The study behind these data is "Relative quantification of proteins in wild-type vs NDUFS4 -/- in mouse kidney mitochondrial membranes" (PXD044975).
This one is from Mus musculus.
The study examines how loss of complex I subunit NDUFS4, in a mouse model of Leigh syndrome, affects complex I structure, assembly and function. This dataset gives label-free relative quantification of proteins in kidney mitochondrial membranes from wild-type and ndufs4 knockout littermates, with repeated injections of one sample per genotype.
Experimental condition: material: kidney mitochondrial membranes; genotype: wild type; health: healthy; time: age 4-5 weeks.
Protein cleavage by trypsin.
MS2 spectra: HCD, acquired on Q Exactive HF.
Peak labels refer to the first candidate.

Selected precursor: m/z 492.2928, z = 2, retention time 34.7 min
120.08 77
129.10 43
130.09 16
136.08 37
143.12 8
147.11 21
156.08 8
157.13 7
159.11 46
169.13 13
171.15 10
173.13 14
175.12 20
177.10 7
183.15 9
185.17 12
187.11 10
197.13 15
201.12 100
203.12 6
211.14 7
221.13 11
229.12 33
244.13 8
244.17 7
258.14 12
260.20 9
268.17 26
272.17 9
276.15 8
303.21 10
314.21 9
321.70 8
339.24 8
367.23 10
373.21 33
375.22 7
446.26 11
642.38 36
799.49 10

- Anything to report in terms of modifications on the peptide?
  Modifications to report: none.

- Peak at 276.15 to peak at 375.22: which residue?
  A residue mass of 99.07, that of valine (V), matches the observed gap of 99.07.

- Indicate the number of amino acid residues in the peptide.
  Length: 9 residues.

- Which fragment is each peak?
  147.11 y1 +K
276.15 y2 +E
375.22 y3 +V
446.26 y4 +A
642.38 y6 +PV
321.70 y6++
229.12 b2 +DI
129.10 y1-H2O
130.09 y1-NH3
258.14 y2-H2O
201.12 a2
314.21 a3
268.17 int. PVA
367.23 int. PVAV

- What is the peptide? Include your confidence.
  DIIPVAVEK (prob. 0.99)

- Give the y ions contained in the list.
  y1, y2, y3, y4 and y6.

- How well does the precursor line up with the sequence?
  With a calculated m/z of 492.2922, the error comes to +1.2 ppm.